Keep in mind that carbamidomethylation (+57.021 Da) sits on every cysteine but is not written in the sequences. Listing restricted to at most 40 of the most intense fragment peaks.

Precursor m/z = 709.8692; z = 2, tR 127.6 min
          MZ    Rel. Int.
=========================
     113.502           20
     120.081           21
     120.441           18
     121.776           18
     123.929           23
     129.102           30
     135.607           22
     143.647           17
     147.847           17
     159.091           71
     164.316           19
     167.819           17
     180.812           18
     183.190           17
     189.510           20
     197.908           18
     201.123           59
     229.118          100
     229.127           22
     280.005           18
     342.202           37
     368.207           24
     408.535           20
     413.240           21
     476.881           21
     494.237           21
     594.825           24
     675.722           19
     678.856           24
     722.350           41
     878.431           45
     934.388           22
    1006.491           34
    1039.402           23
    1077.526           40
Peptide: DLLAQGVLDSMTR
Certainty: very high, 99%
Mods: none
Elemental formula: C59H103N17O21S
Theoretical neutral mass: 1417.7235 Da
Mass error: +0.2 ppm
Bond coverage: 6 of 12
Source protein: Serpin B6 (LOC115569725, A0A671Z396)
Measured neutral mass: 1417.724 Da
Residues the ladder does not order: D1-L2, G6-V7, L8-D9, S10-R13
Peaks accounted for: {"201.123": "a2", "229.118": "b2", "342.202": "b3", "413.240": "b4", "494.237": "y4", "722.350": "y6", "878.431": "y8", "1006.491": "y9", "1077.526": "y10"}

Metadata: The sample was obtained from Sparus aurata. Conditions of this sample: material: liver; trial: overcrowding; time: 54 days. Protease used: trypsin. The instrument was Q Exactive.